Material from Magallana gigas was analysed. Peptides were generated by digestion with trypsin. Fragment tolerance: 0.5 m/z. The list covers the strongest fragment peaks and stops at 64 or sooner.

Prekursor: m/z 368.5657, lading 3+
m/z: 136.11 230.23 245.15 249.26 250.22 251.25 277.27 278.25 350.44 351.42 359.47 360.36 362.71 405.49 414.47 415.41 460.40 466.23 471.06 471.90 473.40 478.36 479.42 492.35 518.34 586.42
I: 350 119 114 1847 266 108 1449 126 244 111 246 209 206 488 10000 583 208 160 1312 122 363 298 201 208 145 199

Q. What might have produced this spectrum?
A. YLGAILTKPK - 99%

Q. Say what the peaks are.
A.
- a2, 249.26
- b2, 277.27
- y6²⁺, 350.44
- prec-H2O³⁺, 362.71
- y8²⁺, 414.47
- y9²⁺, 471.06
- y4, 473.40
- b5, 518.34